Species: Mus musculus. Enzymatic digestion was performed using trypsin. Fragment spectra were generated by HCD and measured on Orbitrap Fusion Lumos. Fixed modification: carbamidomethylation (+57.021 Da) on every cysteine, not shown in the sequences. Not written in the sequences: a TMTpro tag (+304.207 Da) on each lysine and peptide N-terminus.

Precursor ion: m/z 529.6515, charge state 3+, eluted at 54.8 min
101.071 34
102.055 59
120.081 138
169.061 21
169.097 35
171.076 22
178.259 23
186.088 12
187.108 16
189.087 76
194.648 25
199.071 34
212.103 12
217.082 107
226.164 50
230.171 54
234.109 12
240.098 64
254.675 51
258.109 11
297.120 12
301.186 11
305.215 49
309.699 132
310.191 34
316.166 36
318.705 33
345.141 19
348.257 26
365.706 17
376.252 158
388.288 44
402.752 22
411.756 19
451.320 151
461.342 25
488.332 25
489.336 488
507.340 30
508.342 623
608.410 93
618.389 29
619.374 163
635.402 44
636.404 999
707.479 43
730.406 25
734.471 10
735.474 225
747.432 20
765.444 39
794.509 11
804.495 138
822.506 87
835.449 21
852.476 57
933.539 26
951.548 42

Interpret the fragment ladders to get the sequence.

The 3+ precursor ion, m/z 529.6515, has neutral mass 1585.933 Da.

With water plus a proton (19.018) as the starting point, the y ladder from the C-terminus reads:
y1 451.320: +432.302 = K(+304.21)
y2 508.342: +57.022 = G
y4 765.444: +257.102 = a gap that fits A + W, or C(+57.02) + P, or E + Q (order open)
y5 852.476: +87.032 = S
End of the y ladder to MH+: 734.46 = a gap, left open

b series, N-terminal residue first, counted from a proton (1.007):
b1 376.252: +375.245 = A with the terminal +304.21
b2 489.336: +113.084 = L/I
b3 636.404: +147.068 = F
b4 735.474: +99.070 = V
b5 822.506: +87.032 = S
b6 951.548: +129.042 = E
Taking water and the last b ion from MH+ leaves 617.38 = a gap, left open

Across the two ladders, b 951.548 to the complement of y 508.342: 128.06 = Q

ALFVSEQGK matches; calculated mass 1585.932 Da. These steps cannot tell L from I.

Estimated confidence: almost certain
Ion assignments:
| m/z | ion |
|---|---|
| 101.071 | immonium Q |
| 102.055 | immonium E |
| 120.081 | immonium F |
| 169.097 | internal VS-H2O |
| 186.088 | internal QG |
| 187.108 | internal VS |
| 189.087 | internal SE-CO |
| 199.071 | internal SE-H2O |
| 217.082 | internal SE |
| 226.164 | y1++ |
| 240.098 | internal EQ-H2O |
| 254.675 | y2++ |
| 258.109 | internal EQ |
| 305.215 | cleaved tag |
| 310.191 | y3-NH3++ |
| 318.705 | y3++ |
| 345.141 | internal SEQ |
| 348.257 | a1 |
| 376.252 | b1 |
| 451.320 | y1 |
| 461.342 | a2 |
| 489.336 | b2 |
| 508.342 | y2 |
| 608.410 | a3 |
| 618.389 | b3-H2O |
| 619.374 | y3-NH3 |
| 636.404 | b3 |
| 707.479 | a4 |
| 735.474 | b4 |
| 747.432 | y4-H2O |
| 765.444 | y4 |
| 794.509 | a5 |
| 804.495 | b5-H2O |
| 822.506 | b5 |
| 835.449 | y5-NH3 |
| 852.476 | y5 |
| 933.539 | b6-H2O |
| 951.548 | b6 |